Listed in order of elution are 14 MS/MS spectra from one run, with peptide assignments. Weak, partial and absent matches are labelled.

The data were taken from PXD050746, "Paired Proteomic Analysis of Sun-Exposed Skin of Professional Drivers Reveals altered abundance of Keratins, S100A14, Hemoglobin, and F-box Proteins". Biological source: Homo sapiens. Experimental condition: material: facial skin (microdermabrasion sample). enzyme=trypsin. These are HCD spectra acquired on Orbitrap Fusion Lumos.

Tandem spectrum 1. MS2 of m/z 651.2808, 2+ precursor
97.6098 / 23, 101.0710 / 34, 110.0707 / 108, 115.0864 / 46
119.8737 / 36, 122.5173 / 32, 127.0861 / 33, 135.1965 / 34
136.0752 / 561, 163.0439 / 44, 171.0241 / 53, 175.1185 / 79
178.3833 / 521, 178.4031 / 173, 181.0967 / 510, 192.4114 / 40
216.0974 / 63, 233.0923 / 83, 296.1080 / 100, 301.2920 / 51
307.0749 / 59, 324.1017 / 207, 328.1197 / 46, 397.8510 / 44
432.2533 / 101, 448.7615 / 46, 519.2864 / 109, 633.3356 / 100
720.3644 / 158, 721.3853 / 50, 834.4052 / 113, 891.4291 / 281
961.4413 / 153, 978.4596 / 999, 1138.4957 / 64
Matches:
1) YC[Carbamidomethyl]SGNSNSGSLR: 99%
Fragment matches: y10+ = 978.46; imm(Y) = 136.08; y9+ = 891.43; b2+ = 324.10; y7+ = 720.36; y10-NH3+ = 961.44; y8+ = 834.41; y5+ = 519.29; y4+ = 432.25; a2+ = 296.11; y6+ = 633.34; y1+ = 175.12; y11+ = 1138.50

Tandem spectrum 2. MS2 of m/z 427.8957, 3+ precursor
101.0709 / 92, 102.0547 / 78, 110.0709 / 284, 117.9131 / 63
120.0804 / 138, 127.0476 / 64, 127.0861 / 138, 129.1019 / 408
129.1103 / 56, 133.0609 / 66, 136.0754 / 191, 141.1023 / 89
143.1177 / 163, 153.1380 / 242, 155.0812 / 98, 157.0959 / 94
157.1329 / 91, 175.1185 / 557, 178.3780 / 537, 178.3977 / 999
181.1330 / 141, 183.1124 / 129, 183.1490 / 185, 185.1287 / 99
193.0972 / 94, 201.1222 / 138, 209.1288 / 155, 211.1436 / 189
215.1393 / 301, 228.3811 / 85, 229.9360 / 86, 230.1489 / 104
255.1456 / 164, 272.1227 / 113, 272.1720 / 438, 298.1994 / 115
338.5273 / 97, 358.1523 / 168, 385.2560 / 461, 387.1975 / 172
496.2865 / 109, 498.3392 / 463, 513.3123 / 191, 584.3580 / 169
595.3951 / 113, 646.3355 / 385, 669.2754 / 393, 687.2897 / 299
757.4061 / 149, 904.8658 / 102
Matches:
1) [Carbamidomethyl]-YHQGSGPILPR: 65%
2) YH[Carbamidomethyl]QGSGPILPR: 10%
3) other: 25%
Positional isomers that this scan does not fully resolve.
Fragment matches, taking the likeliest candidate: y1+ = 175.12; y4+ = 498.34; y3+ = 385.26; y2+ = 272.17; b6-H2O+ = 669.28; b6+ = 687.29; imm(H) = 110.07; imm(Y) = 136.08; b2+ = 358.15; y2-NH3+ = 255.15; y5++ = 298.20; b4++ = 272.12; y5+ = 595.40; a1+ = 193.10; imm(Q) = 101.07

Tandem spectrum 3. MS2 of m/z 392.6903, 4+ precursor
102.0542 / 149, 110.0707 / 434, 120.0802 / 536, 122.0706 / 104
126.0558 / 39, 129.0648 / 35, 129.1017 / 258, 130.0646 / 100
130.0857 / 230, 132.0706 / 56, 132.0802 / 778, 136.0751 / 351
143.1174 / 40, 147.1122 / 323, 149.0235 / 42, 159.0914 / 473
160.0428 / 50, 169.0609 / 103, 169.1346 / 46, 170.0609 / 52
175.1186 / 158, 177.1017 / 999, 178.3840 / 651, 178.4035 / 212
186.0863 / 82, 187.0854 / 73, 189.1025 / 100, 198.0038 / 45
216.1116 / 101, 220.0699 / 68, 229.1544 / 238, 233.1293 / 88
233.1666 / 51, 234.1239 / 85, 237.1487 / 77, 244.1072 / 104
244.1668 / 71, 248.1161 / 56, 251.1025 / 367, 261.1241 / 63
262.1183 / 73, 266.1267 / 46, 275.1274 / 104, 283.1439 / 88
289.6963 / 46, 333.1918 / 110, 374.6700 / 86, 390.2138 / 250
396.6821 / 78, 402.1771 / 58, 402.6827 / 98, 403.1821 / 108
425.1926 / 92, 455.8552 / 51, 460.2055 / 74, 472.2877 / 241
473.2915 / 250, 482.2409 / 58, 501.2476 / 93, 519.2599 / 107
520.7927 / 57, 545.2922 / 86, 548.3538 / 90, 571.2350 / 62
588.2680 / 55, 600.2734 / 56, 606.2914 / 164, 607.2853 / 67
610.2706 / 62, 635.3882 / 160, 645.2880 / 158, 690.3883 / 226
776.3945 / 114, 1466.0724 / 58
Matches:
1) [Carbamidomethyl]-FGQGAHHGLSEGWK: 60%
2) other: 40%
Fragment matches: a1+ = 177.10; imm(F) = 120.08; imm(W) = 159.09; imm(H) = 110.07; y1+ = 147.11; y1-H2O+ = 129.10; y3+ = 390.21; y1-NH3+ = 130.09; y5+ = 606.29; imm(E) = 102.05; y7+ = 776.39; y2+ = 333.19; int. GAHH = 403.18; y4+ = 519.26; b2-H2O+ = 244.11; y4-H2O+ = 501.25; b8++ = 425.19; a2+ = 234.12; b7++ = 396.68; b2+ = 262.12; y5-H2O+ = 588.27; int. GAH = 266.13

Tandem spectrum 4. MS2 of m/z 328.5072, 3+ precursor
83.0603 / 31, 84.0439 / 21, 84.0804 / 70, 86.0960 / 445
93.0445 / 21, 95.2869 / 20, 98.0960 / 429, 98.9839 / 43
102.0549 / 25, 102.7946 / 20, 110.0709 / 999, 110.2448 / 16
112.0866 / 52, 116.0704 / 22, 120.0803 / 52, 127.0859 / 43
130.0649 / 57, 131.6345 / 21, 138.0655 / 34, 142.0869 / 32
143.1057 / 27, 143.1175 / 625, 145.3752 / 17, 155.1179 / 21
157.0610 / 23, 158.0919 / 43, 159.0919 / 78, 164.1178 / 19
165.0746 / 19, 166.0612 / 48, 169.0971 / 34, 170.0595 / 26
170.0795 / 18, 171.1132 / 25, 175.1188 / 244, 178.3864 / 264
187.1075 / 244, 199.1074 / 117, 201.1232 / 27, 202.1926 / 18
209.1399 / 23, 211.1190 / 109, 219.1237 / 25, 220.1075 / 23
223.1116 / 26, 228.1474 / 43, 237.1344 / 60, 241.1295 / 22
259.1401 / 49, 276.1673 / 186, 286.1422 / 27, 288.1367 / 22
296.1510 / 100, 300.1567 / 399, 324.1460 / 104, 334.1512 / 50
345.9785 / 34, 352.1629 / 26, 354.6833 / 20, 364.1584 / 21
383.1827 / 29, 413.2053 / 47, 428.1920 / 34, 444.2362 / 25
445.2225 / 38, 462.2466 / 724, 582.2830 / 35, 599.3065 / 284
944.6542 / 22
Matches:
1) [Carbamidomethyl]-IDVHWTR: 85%
2) other: 15%
Fragment matches: imm(H) = 110.07; y3+ = 462.25; a1+ = 143.12; imm(L/I) = 86.10; y4++ = 300.16; y4+ = 599.31; y1+ = 175.12; y2+ = 276.17; int. HW = 324.15; int. HW-CO = 296.15; imm(W) = 159.09; int. VH = 237.13; imm(R-NH3) = 112.09; y2-NH3+ = 259.14; y1-NH3+ = 158.09; y3-NH3+ = 445.22; y4-NH3+ = 582.28; b2+ = 286.14; int. DVH = 352.16; y3-NH3++ = 223.11; b1+ = 171.11; y3-H2O+ = 444.24; int. VH-CO = 209.14; int. WT = 288.14

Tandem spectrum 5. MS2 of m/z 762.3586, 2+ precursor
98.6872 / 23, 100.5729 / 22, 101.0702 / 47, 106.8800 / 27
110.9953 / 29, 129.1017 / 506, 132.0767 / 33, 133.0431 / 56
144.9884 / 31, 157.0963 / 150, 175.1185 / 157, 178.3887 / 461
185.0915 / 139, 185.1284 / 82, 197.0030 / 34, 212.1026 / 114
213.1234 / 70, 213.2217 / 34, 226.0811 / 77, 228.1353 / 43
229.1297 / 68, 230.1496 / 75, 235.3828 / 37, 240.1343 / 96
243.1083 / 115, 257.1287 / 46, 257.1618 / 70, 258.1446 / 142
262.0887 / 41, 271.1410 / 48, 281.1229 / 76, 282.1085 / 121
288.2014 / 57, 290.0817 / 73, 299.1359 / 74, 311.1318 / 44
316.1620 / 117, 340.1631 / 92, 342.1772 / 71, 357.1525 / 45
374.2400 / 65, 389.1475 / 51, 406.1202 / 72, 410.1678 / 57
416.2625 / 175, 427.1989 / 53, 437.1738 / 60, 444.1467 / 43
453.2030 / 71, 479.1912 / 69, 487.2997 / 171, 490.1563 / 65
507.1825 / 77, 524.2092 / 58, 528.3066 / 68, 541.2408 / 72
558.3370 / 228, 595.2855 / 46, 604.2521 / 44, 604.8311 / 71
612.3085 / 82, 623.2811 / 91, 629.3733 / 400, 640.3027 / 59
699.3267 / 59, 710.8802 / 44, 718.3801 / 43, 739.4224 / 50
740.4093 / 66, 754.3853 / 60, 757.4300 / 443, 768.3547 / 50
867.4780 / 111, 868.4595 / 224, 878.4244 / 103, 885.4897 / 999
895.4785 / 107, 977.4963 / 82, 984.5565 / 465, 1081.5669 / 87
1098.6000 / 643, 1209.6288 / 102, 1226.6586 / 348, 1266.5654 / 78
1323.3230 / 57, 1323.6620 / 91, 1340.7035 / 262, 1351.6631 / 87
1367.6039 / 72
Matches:
1) GVTC[Carbamidomethyl]EVC[Carbamidomethyl]MNVVQK: 60%
2) other: 40%
Fragment matches: a2+ = 129.10; b2+ = 157.10; b3+ = 258.14; y7+ = 878.42; b3-H2O+ = 240.13; y8+ = 977.50; y10+ = 1266.57; a3+ = 230.15; y11+ = 1367.60; y2-H2O+ = 257.16; y3+ = 374.24; imm(C(cam)) = 133.04; imm(Q) = 101.07; y6+ = 718.38

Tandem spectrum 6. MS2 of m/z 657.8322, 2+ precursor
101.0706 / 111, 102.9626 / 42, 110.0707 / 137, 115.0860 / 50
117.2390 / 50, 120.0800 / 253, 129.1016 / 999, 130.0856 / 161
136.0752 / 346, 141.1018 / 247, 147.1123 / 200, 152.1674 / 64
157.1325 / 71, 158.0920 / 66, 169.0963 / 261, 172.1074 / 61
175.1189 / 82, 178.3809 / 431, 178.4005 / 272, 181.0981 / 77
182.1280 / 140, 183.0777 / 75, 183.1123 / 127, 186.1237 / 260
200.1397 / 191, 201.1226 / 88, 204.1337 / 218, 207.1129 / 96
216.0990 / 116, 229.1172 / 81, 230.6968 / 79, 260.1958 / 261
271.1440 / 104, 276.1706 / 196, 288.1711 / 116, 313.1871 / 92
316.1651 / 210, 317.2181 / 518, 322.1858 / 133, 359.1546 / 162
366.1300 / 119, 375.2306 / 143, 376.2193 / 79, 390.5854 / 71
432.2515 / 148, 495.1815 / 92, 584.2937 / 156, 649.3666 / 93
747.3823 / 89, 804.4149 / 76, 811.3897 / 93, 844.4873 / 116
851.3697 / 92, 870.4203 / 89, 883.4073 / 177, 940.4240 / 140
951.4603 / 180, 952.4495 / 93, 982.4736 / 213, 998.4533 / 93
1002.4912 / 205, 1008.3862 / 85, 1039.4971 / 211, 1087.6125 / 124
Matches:
1) FKVEESYD[Carbamidomethyl]LK: 40%
2) FKVEE[Carbamidomethyl]SYDLK: 10%
3) other: 50%
Positional isomers that this scan does not fully resolve.
Fragment matches, taking the likeliest candidate: y1-H2O+ = 129.10; imm(Y) = 136.08; y2+ = 260.20; imm(F) = 120.08; y8+ = 1039.50; y1+ = 147.11; b2+ = 276.17; b7+ = 883.41; y1-NH3+ = 130.09; y9++ = 584.29; y3+ = 432.25; y7+ = 940.42; y6+ = 811.39

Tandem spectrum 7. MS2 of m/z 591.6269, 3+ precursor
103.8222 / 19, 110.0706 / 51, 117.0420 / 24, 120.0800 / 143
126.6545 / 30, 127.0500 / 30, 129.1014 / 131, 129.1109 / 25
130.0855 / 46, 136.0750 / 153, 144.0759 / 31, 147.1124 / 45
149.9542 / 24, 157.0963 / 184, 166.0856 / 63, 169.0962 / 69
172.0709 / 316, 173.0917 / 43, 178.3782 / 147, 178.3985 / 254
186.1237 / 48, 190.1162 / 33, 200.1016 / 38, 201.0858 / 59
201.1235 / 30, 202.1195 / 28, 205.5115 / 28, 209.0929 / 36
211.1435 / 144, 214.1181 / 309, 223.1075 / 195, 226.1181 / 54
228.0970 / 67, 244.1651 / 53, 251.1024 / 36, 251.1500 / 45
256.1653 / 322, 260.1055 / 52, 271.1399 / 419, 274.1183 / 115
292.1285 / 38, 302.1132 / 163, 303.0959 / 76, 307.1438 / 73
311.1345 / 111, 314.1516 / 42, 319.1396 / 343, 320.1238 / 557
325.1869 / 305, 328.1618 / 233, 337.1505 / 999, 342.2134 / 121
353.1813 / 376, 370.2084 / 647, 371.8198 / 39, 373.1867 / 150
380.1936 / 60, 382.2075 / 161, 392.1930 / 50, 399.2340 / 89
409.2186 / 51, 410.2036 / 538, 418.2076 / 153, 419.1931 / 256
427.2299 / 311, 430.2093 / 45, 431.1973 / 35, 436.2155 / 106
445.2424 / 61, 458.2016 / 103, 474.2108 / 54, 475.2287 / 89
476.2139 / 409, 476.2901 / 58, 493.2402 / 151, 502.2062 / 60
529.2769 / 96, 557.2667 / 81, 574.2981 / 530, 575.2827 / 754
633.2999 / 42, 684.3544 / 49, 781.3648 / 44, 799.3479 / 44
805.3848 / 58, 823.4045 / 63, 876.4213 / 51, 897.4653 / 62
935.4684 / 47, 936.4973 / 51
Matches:
1) LHEPFSSVAATC[Carbamidomethyl]QTPK: 55%
2) other: 45%
Fragment matches: y11++ = 575.28; imm(F) = 120.08; y1-H2O+ = 129.10; b3+ = 380.19; y7+ = 805.38; y2+ = 244.17; imm(H) = 110.07; y8+ = 876.42; y1-NH3+ = 130.09; y1+ = 147.11; b2+ = 251.15; y5+ = 633.30

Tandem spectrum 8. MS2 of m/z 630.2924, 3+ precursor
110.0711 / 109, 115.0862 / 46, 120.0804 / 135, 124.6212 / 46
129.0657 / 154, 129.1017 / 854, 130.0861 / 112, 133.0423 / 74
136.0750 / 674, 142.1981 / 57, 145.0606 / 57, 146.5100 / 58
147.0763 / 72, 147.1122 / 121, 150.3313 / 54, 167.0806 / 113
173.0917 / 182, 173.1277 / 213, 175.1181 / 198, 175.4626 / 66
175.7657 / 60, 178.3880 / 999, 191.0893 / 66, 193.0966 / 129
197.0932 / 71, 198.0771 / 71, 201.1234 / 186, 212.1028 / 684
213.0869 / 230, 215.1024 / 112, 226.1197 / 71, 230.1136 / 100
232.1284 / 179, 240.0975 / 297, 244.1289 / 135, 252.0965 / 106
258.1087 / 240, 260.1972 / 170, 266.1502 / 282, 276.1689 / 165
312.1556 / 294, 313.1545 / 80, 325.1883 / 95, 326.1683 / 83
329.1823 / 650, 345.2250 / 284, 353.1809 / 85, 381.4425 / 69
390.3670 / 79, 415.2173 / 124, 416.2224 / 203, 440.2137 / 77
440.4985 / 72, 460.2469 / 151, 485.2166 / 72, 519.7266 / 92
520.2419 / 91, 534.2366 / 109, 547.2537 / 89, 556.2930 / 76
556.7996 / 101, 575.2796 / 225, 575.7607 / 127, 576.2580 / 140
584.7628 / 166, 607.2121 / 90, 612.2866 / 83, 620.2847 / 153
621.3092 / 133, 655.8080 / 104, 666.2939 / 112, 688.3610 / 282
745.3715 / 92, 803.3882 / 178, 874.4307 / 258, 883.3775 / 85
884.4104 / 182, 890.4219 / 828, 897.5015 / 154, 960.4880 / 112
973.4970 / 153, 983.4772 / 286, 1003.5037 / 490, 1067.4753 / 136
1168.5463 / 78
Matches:
1) DKNNH[Carbamidomethyl]C[Carbamidomethyl]GIATAASYPNV: 65%
2) other: 35%
Fragment matches: int. AAS-H2O = 212.10; imm(Y) = 136.08; y3+ = 329.18; y3-NH3+ = 312.16; y2+ = 232.13; b10++ = 584.76; b11++ = 620.28; b10-NH3++ = 576.26; b9+ = 1067.48; b2+ = 244.13; b10-H2O++ = 575.76; y2-NH3+ = 215.10; b5+ = 666.29; imm(H) = 110.07; b9++ = 534.24; b12++ = 655.81; int. AAS = 230.11; imm(C(cam)) = 133.04; b2-H2O+ = 226.12

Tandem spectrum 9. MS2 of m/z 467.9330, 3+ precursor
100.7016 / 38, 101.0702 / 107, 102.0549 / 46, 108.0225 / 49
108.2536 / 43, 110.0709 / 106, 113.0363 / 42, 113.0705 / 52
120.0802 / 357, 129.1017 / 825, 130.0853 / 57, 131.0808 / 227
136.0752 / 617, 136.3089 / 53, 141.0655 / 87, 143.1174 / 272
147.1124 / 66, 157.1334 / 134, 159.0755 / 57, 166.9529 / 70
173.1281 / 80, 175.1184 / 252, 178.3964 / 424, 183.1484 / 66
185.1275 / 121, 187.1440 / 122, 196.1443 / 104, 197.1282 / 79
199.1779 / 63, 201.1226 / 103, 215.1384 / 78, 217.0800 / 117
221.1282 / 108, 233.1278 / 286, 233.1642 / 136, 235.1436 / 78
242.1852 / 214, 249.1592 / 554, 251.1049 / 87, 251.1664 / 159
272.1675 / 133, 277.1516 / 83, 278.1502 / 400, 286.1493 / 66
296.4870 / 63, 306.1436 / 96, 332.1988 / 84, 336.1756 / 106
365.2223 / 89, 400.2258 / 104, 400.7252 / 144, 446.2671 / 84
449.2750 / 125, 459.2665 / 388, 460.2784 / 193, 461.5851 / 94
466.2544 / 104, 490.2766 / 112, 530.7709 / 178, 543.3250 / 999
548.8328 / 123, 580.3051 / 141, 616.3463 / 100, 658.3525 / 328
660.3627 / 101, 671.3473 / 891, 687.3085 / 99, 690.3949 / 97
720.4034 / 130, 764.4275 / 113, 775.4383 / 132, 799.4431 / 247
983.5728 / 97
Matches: no reliable match

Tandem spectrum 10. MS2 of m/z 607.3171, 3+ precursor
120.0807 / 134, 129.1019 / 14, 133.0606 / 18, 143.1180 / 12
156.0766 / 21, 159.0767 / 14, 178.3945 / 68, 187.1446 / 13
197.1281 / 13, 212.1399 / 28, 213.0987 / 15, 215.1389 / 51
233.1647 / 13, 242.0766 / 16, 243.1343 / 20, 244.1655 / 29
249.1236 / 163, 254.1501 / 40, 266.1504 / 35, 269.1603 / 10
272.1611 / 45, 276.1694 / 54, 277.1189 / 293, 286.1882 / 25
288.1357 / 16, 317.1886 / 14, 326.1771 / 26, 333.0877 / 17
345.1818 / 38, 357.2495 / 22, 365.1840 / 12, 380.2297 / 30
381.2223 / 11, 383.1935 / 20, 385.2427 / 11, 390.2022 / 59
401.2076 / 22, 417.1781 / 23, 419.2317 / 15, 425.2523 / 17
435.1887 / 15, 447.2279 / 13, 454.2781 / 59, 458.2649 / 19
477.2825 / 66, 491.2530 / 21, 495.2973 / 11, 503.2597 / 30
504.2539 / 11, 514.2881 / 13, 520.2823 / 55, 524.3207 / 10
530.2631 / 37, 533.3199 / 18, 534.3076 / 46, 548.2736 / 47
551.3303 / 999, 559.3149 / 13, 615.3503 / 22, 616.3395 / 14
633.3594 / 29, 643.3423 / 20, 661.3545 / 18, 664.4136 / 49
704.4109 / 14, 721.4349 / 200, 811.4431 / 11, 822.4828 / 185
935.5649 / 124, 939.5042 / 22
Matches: unassigned

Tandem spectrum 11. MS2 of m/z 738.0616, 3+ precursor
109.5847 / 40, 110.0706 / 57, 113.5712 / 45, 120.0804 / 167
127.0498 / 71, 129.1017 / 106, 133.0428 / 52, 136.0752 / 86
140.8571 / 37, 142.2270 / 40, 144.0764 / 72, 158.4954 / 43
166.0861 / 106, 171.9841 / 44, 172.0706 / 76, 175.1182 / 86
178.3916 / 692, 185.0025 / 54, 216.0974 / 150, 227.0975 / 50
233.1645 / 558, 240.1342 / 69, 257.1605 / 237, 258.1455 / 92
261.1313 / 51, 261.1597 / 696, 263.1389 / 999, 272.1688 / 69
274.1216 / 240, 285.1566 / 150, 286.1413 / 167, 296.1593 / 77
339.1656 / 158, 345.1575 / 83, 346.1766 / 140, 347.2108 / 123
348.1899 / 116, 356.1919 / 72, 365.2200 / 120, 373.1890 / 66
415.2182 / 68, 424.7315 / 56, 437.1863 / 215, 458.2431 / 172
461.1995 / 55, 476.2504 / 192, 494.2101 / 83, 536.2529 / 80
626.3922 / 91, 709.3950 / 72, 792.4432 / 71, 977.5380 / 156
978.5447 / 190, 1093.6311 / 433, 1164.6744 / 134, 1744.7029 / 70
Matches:
1) [Carbamidomethyl]-NLALC[Carbamidomethyl]PANHAPLQEAAVIPR: 35%
2) other: 65%
Fragment matches: y10+ = 1093.63; a2+ = 257.16; int. LALC[Carbamidomethyl] = 458.24; b3-NH3+ = 339.17; b2+ = 285.16; y11+ = 1164.67; y6+ = 626.39; y1+ = 175.12; int. ALC[Carbamidomethyl] = 345.16; b1+ = 172.07; b3+ = 356.19; a1+ = 144.08; y15++ = 792.44; y2+ = 272.17; imm(H) = 110.07; imm(C(cam)) = 133.04

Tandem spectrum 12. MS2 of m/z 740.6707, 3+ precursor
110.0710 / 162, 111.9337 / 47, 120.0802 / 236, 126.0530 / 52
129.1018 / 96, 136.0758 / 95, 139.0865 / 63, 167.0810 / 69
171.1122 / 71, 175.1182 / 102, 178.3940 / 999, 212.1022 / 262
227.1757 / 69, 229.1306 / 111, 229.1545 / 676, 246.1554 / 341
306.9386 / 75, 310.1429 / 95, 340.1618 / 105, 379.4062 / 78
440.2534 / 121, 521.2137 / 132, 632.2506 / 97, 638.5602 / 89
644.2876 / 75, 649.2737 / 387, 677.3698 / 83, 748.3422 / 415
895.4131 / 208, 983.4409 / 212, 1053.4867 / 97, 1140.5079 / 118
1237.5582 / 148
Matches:
1) [Carbamidomethyl]-GPQLFHMDPSGTFVQC[Carbamidomethyl]DAR: 70%
2) other: 30%
Fragment matches: y6+ = 748.34; y5+ = 649.27; y2+ = 246.16; b2+ = 212.10; imm(F) = 120.08; b8+ = 983.44; y7+ = 895.41; imm(H) = 110.07; y11+ = 1237.56; y4+ = 521.21; y10+ = 1140.51; y2-NH3+ = 229.13; b3+ = 340.16; y1+ = 175.12; y5-NH3+ = 632.25; y9+ = 1053.49

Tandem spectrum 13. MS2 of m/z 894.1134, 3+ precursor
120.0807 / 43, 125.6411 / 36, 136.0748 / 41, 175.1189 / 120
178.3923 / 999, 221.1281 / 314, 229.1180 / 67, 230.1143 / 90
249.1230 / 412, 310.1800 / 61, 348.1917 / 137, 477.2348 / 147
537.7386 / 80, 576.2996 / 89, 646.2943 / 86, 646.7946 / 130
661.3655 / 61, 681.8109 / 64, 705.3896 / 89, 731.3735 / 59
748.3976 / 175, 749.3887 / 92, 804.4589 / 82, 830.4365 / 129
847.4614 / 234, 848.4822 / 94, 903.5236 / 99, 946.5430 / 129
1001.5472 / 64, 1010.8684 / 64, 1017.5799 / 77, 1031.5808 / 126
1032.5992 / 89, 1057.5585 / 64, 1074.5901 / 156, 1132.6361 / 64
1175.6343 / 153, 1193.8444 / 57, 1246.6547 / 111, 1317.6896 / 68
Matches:
1) TFVEVDEN[Deamidated]GTQAAAATGAVVSERSLR picked at isotope +1: 55%
2) other: 45%
Fragment matches: b2+ = 249.12; a2+ = 221.13; b4+ = 477.23; b3+ = 348.19; y1+ = 175.12; int. ATG = 230.11; b5+ = 576.30; imm(F) = 120.08

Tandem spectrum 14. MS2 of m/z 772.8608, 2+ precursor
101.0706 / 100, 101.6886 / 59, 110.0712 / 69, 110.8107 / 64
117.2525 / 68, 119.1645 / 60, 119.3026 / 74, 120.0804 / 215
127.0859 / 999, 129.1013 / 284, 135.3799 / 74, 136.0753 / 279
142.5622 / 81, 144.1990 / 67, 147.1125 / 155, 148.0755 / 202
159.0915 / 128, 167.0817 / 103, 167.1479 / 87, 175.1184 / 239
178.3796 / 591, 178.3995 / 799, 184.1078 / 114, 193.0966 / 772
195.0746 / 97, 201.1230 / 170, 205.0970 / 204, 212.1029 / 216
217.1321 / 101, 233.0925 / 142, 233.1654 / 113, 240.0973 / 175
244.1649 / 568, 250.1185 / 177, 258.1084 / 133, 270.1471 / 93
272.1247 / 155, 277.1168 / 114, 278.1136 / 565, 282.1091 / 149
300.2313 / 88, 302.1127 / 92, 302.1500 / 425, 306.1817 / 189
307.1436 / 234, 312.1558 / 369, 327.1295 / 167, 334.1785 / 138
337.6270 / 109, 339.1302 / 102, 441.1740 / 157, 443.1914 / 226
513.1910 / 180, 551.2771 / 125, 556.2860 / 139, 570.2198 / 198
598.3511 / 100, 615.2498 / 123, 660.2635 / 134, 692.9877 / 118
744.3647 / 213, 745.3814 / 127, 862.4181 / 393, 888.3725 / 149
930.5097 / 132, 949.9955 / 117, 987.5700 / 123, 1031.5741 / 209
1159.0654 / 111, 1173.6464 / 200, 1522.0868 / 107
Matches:
1) [Carbamidomethyl]-YGYEIPVDMLC[Carbamidomethyl]K: 70%
2) other: 30%
Fragment matches: a1+ = 193.10; b2+ = 278.11; y7+ = 862.42; int. PVD = 312.16; y1-H2O+ = 129.10; imm(Y) = 136.08; y2+ = 307.14; b4+ = 570.22; a2+ = 250.12; b3+ = 441.17; y1+ = 147.11